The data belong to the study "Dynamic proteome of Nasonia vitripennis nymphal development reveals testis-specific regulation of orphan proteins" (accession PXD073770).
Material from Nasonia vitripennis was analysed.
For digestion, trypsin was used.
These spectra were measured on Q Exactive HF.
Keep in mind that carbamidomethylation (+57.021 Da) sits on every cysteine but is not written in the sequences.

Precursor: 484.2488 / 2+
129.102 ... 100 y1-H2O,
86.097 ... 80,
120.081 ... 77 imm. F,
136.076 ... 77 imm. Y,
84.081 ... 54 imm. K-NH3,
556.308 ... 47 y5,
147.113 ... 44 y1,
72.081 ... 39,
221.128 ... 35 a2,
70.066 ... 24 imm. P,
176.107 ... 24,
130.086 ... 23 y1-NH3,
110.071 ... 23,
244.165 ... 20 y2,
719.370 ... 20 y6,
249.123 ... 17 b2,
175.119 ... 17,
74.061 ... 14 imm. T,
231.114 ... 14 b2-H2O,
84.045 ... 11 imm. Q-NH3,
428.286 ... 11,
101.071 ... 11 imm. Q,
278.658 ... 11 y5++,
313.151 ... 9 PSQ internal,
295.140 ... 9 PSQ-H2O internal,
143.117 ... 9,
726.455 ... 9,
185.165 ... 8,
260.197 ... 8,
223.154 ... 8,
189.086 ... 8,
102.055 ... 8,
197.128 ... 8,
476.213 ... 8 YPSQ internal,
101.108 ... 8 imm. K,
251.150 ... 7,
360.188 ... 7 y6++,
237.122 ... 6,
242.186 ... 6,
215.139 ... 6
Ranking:
1) FTYPSQPK (prob. 99%)
PTMs: none | Backbone bonds with an ion: 4 of 7 | Protein: Apolipophorins (100120378, A0A7M7G5E8) | Protein positions: 2217-2224 | Protein's organism: Nasonia vitripennis | Neutral mass: 966.483 Da